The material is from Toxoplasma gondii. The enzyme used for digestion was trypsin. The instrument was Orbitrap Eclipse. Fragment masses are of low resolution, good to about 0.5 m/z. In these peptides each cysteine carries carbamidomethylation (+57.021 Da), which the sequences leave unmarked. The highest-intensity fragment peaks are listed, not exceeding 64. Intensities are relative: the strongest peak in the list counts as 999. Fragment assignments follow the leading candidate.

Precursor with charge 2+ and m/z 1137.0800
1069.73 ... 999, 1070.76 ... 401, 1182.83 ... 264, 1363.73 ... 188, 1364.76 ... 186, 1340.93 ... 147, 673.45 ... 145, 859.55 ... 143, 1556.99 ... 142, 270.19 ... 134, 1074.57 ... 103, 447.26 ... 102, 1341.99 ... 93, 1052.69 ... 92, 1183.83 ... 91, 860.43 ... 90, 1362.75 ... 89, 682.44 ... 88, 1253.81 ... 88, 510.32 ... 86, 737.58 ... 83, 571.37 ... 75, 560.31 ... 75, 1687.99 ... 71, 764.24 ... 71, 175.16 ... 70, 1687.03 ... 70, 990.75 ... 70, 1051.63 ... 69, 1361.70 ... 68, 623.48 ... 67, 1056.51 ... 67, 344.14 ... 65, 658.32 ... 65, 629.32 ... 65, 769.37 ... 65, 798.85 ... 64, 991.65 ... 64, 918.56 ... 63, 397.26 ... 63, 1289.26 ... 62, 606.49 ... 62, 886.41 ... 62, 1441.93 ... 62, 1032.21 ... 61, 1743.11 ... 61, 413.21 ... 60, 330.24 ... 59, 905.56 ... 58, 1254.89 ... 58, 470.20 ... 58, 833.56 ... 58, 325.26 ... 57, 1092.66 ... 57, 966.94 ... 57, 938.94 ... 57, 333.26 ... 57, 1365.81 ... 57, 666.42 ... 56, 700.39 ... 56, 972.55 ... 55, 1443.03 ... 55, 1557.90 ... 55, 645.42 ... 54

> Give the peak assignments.
333.26 is y3; 447.26 is y4; 673.45 is y6; 859.55 is y8; 972.55 is y9; 1069.73 is y10; 1182.83 is y11; 1253.81 is y12; 1340.93 is y13; 1441.93 is y14; 1556.99 is y15; 1743.11 is y17; 1051.63 is y10-18; 1052.69 is y10-17; 270.19 is b3-18; 571.37 is b6-17; 700.39 is b7-17; 1074.57 is b11-17; 905.56 is a9; 860.43 is y8 iso1; 1070.76 is y10 iso1; 1183.83 is y11 iso1; 1254.89 is y12 iso1; 1341.99 is y13 iso1; 1443.03 is y14 iso1; 1557.90 is y15 iso1

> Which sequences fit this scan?
  STVENGEDTSALPLGELLNSVK, 99%

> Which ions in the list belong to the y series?
y3, y4, y6, y8, y9, y10, y11, y12, y13, y14, y15 and y17.

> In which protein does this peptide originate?
Uncharacterized protein (TGME49_295420, A0A125YIK6), residues 214 to 235.

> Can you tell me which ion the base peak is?
m/z: 1069.73 | Ion: y10 | Description: the last 10 residues (PLGELLNSVK), charge 1+